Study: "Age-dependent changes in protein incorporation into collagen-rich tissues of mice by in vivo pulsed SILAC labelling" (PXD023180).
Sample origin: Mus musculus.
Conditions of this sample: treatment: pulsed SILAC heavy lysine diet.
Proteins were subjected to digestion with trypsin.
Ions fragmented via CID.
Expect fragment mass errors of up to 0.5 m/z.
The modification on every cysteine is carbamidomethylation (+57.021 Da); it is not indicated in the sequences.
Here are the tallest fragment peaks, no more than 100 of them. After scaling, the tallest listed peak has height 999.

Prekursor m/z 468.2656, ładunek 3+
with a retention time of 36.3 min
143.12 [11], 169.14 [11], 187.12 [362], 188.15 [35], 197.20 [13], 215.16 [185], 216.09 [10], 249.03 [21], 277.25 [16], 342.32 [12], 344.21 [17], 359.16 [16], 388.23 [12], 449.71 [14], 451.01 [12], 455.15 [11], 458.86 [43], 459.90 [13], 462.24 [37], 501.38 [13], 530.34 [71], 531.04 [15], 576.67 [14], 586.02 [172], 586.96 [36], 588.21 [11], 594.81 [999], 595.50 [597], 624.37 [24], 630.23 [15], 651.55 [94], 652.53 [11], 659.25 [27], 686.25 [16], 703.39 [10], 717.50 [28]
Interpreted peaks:
- 594.81: y10++
- 187.12: a2+
- 215.16: b2+
- 586.02: y10-H2O++
- 651.55: y11++
- 530.34: y9++
- 462.24: p-H2O+++
- 717.50: y6+
Peptide candidates:
- TLEDQVSELK(+6)TK(+6) (99%)
Modified residues: a heavy SILAC label on K10 and a heavy SILAC label on K12 | Chemical formula: C47[13C]12H103N15O23 | Calculated mass: 1401.7754 Da | Share of listed intensity explained: 65% | Source protein: Myosin-1 (Myh1, Q5SX40) | Position in protein: 1258-1269 | Observed mass: 1401.775 Da